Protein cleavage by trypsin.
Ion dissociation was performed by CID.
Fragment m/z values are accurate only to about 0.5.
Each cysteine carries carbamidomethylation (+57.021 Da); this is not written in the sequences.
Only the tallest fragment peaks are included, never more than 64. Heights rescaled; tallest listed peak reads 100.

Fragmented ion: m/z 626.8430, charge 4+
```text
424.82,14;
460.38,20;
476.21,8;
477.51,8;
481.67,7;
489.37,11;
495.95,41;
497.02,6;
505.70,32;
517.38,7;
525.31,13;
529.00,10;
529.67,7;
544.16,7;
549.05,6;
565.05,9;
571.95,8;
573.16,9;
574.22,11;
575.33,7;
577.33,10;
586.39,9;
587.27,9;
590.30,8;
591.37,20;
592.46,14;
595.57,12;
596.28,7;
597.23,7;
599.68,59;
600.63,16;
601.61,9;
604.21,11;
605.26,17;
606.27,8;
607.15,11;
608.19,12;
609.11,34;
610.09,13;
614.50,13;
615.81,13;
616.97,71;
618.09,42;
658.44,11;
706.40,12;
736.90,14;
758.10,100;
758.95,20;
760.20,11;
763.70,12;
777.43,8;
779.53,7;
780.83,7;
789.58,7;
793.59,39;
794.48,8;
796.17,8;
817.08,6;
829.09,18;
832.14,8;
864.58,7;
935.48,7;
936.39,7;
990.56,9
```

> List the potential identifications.
KPAAVAPAAAAAPDLGGKPGVFDGLDK
Estimated probability: 0.98

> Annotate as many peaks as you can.
424.82 → b10 2+
460.38 → b11 2+
495.95 → b12 2+
505.70 → y15 3+
658.44 → b15 2+
706.40 → b8
758.10 → y15 2+
777.43 → b9
779.53 → b18 2+
793.59 → y16 2+ or y7
829.09 → y17 2+
864.58 → y18 2+
935.48 → y20 2+
990.56 → b12

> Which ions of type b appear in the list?
b8, b9, b10, b11, b12, b15 and b18.

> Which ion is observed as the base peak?
m/z 758.10 is identified as y15 2+, representing the last 15 residues (PDLGGKPGVFDGLDK), charge 2+.